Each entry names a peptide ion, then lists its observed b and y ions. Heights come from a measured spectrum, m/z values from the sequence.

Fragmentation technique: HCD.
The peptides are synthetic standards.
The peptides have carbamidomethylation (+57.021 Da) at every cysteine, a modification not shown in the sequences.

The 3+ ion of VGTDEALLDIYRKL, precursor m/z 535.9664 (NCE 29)
Peak: 157.097, Intensity: 13 b2
Peak: 258.145, Intensity: 2 b3
Peak: 260.197, Intensity: 3 y2
Peak: 346.726, Intensity: 8 y5^2+
Peak: 373.172, Intensity: 1 b4
Peak: 404.240, Intensity: 5 y6^2+
Peak: 416.298, Intensity: 4 y3
Peak: 460.782, Intensity: 7 y7^2+
Peak: 517.324, Intensity: 5 y8^2+
Peak: 552.842, Intensity: 10 y9^2+
Peak: 573.251, Intensity: 2 b6
Peak: 579.361, Intensity: 16 y4
Peak: 617.364, Intensity: 15 y10^2+
Peak: 674.877, Intensity: 20 y11^2+
Peak: 686.336, Intensity: 3 b7
Peak: 692.445, Intensity: 13 y5
Peak: 725.401, Intensity: 35 y12^2+
Peak: 737.899, Intensity: 1 b13^2+
Peak: 753.912, Intensity: 100 y13^2+
Peak: 807.472, Intensity: 29 y6
Peak: 920.556, Intensity: 20 y7
Peak: 1033.641, Intensity: 8 y8
Peak: 1104.678, Intensity: 4 y9

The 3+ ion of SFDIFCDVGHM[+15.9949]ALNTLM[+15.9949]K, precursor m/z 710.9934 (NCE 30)
Peak: 147.113, Intensity: 11 y1
Peak: 235.108, Intensity: 48 b2
Peak: 294.148, Intensity: 30 y2
Peak: 350.135, Intensity: 100 b3
Peak: 407.232, Intensity: 5 y3
Peak: 463.219, Intensity: 7 b4
Peak: 508.280, Intensity: 9 y4
Peak: 545.773, Intensity: 5 y9^2+
Peak: 574.284, Intensity: 7 y10^2+
Peak: 622.323, Intensity: 11 y5
Peak: 623.818, Intensity: 12 y11^2+
Peak: 681.331, Intensity: 9 y12^2+
Peak: 735.407, Intensity: 5 y6
Peak: 761.347, Intensity: 30 y13^2+
Peak: 806.444, Intensity: 7 y7
Peak: 834.881, Intensity: 66 y14^2+
Peak: 891.423, Intensity: 20 y15^2+
Peak: 948.936, Intensity: 50 y16^2+
Peak: 953.479, Intensity: 9 y8
Peak: 1090.538, Intensity: 5 y9
Peak: 1147.560, Intensity: 9 y10
Peak: 1246.628, Intensity: 2 y11

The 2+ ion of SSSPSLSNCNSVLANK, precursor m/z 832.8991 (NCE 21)
Peak: 147.113, Intensity: 2 y1
Peak: 261.156, Intensity: 8 y2
Peak: 332.193, Intensity: 12 y3
Peak: 445.277, Intensity: 12 y4
Peak: 446.188, Intensity: 2 b5
Peak: 544.345, Intensity: 2 y5
Peak: 559.272, Intensity: 6 b6
Peak: 631.377, Intensity: 2 y6
Peak: 646.304, Intensity: 3 b7
Peak: 702.351, Intensity: 100 y13^2+
Peak: 745.420, Intensity: 2 y7
Peak: 745.867, Intensity: 40 y14^2+
Peak: 760.347, Intensity: 1 b8
Peak: 789.383, Intensity: 1 y15^2+
Peak: 905.451, Intensity: 4 y8
Peak: 920.378, Intensity: 1 b9
Peak: 1019.494, Intensity: 10 y9
Peak: 1106.526, Intensity: 25 y10
Peak: 1219.610, Intensity: 5 y11
Peak: 1220.521, Intensity: 4 b12
Peak: 1306.642, Intensity: 3 y12
Peak: 1333.605, Intensity: 5 b13
Peak: 1403.695, Intensity: 5 y13
Peak: 1404.642, Intensity: 4 b14
Peak: 1518.685, Intensity: 1 b15

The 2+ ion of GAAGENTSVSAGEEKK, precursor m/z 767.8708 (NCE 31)
Peak: 129.066, Intensity: 4 b2
Peak: 147.113, Intensity: 5 y1
Peak: 200.103, Intensity: 2 b3
Peak: 257.124, Intensity: 2 b4
Peak: 275.208, Intensity: 2 y2
Peak: 386.167, Intensity: 1 b5
Peak: 404.250, Intensity: 1 y3
Peak: 590.314, Intensity: 4 y5
Peak: 639.812, Intensity: 2 y12^2+
Peak: 661.352, Intensity: 4 y6
Peak: 668.323, Intensity: 5 y13^2+
Peak: 703.842, Intensity: 100 y14^2+
Peak: 739.360, Intensity: 1 y15^2+
Peak: 748.384, Intensity: 10 y7
Peak: 847.452, Intensity: 3 y8
Peak: 934.484, Intensity: 7 y9
Peak: 1035.532, Intensity: 6 y10
Peak: 1149.575, Intensity: 7 y11
Peak: 1278.617, Intensity: 2 y12
Peak: 1335.639, Intensity: 2 y13
Peak: 1388.629, Intensity: 1 b15
Peak: 1406.676, Intensity: 3 y14

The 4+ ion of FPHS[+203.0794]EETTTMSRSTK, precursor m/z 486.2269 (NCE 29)
Peak: 147.113, Intensity: 43 y1
Peak: 245.128, Intensity: 59 b2
Peak: 248.160, Intensity: 9 y2
Peak: 355.187, Intensity: 25 y6^2+
Peak: 382.187, Intensity: 26 b3
Peak: 405.711, Intensity: 46 y7^2+
Peak: 456.234, Intensity: 31 y8^2+
Peak: 506.758, Intensity: 26 y9^2+
Peak: 571.280, Intensity: 11 y10^2+
Peak: 578.326, Intensity: 93 y5
Peak: 635.801, Intensity: 27 y11^2+
Peak: 709.366, Intensity: 100 y6
Peak: 810.414, Intensity: 85 y7

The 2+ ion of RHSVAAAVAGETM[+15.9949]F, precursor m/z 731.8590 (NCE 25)
Peak: 166.086, Intensity: 3 y1
Peak: 294.167, Intensity: 7 b2
Peak: 313.122, Intensity: 55 y2
Peak: 347.193, Intensity: 3 b7^2+
Peak: 381.199, Intensity: 3 b3
Peak: 396.727, Intensity: 4 b8^2+
Peak: 414.169, Intensity: 57 y3
Peak: 432.246, Intensity: 7 b9^2+
Peak: 460.757, Intensity: 7 b10^2+
Peak: 480.268, Intensity: 13 b4
Peak: 525.278, Intensity: 23 b11^2+
Peak: 551.305, Intensity: 18 b5
Peak: 575.802, Intensity: 53 b12^2+
Peak: 600.233, Intensity: 24 y5
Peak: 622.342, Intensity: 21 b6
Peak: 649.320, Intensity: 49 b13^2+
Peak: 671.271, Intensity: 44 y6
Peak: 693.379, Intensity: 39 b7
Peak: 770.339, Intensity: 16 y7
Peak: 792.448, Intensity: 100 b8
Peak: 841.376, Intensity: 7 y8
Peak: 863.485, Intensity: 68 b9
Peak: 912.413, Intensity: 4 y9
Peak: 920.506, Intensity: 16 b10
Peak: 983.450, Intensity: 7 y10
Peak: 1049.549, Intensity: 76 b11
Peak: 1150.596, Intensity: 37 b12